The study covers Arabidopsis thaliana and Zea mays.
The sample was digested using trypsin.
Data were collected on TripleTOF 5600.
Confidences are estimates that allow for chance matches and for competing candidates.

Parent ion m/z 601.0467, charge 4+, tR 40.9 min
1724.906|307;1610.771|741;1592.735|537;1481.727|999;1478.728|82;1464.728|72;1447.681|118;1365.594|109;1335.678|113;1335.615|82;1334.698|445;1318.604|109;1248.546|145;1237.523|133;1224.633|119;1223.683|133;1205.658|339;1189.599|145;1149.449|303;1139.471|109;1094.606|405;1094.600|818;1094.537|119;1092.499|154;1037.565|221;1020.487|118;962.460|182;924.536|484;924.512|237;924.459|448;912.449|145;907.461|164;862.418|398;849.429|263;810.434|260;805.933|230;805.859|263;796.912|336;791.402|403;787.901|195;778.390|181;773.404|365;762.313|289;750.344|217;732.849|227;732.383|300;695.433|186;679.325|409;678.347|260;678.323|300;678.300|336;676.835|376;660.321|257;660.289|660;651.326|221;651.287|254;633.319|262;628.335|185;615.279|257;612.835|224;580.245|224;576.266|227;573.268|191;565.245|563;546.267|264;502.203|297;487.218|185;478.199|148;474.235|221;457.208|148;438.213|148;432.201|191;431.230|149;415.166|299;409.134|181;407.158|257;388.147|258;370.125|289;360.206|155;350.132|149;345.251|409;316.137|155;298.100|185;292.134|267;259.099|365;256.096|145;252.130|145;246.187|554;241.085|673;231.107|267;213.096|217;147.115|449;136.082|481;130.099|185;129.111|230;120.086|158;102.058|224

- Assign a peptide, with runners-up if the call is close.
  {"AGYADSLIEEEEGLNDHNVVVK": "confident, 99%"}

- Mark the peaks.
  1481.727 -> y13; 1094.600 -> y10; 1610.771 -> y14; 660.289 -> b7-H2O; 565.245 -> b6; 246.187 -> y2; 1592.735 -> y14-H2O; 147.115 -> y1; 1334.698 -> y12-H2O; 345.251 -> y3; 791.402 -> b8; 862.418 -> y15++; 676.835 -> y12++; 773.404 -> b8-H2O; 1205.658 -> y11-H2O; 678.300 -> b7; 796.912 -> y14-H2O++; 732.383 -> y13-H2O++; 292.134 -> b3; 805.859 -> y14++; 810.434 -> y7; 407.158 -> internal-GYAD; 924.512 -> y8; 732.849 -> y13-NH3++; 102.058 -> imm(E); 1037.565 -> y9; 695.433 -> y6; 962.460 -> y17++; 907.461 -> y8-NH3; 350.132 -> internal-YAD; 478.199 -> b5; 1223.683 -> y11; 1335.678 -> y12-NH3; 1464.728 -> y13-NH3